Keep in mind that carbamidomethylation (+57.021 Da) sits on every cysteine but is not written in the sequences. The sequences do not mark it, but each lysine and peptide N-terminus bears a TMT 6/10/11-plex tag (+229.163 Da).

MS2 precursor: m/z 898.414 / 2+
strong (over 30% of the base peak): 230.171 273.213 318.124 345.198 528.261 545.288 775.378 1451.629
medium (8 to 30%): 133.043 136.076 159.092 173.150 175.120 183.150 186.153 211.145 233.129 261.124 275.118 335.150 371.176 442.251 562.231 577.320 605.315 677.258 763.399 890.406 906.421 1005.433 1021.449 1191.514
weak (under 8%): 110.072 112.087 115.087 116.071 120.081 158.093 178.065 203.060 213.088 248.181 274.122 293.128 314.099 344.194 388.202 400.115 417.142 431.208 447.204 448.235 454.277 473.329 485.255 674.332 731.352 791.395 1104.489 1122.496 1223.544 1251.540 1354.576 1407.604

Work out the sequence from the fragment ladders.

The precursor at m/z 898.414 with charge 2+ has a neutral mass of 1794.813 Da.

For the y series, read from the C-terminus and start from water plus a proton (19.018):
y1 175.120: +156.102 = R
y2 335.150: +160.030 = C(+57.02)
y3 448.235: +113.085 = L/I
y4 545.288: +97.053 = P
y5 674.332: +129.044 = E
y6 775.378: +101.046 = T
y7 890.406: +115.028 = D
y8 1005.433: +115.027 = maybe D
y9 1191.514: +186.081 = W
y10 1354.576: +163.062 = Y
y11 1451.629: +97.053 = P
MH+ minus the last y ion: 344.19 = D with the terminal +229.16

b ions, from the N-terminus, starting at a proton (1.007):
b1 345.198: +344.191 = D with the terminal +229.16
b2 442.251: +97.053 = P
b3 605.315: +163.064 = Y
b4 791.395: +186.080 = W
b5 906.421: +115.026 = maybe D
b6 1021.449: +115.028 = D
b7 1122.496: +101.047 = T
b8 1251.540: +129.044 = E

Together the steps give DPYW[115.026 Da]DTEPLCR, with each open stretch written as its mass. Read L as L or I.

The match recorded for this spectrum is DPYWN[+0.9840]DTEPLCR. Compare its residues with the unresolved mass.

115.026 = N[+0.9840] (calculated 115.027)
The whole peptide comes to 1794.809 Da, against 1794.813 measured.

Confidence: 0.99
Peak identities: 345.198 = b_1; 545.288 = y_4; 775.378 = y_6; 230.171 = cleaved tag; 1451.629 = y_11; 528.261 = y_4-NH3; 318.124 = y_2-NH3; 890.406 = y_7; 175.120 = y_1; 605.315 = b_3; 1021.449 = b_6; 233.129 = int PY-CO; 577.320 = a_3; 261.124 = int PY; 159.092 = imm. W; 906.421 = b_5; 183.150 = int PL-CO; 442.251 = b_2; 371.176 = int PLC; 211.145 = int PL; 1191.514 = y_9; 763.399 = a_4; 1005.433 = y_8; 562.231 = int PYWN[+0.9840]; 133.043 = imm. C(cam); 335.150 = y_2; 677.258 = int PYWN[+0.9840]D; 136.076 = imm. Y; 431.208 = y_3-NH3; 158.093 = y_1-NH3; 791.395 = b_4; 1251.540 = b_8; 1223.544 = a_8; 674.332 = y_5; 1354.576 = y_10; 447.204 = int PYW; 1122.496 = b_7; 112.087 = imm. R-NH3; 274.122 = int LC; 417.142 = int WN[+0.9840]D; 1104.489 = b_7-H2O; 448.235 = y_3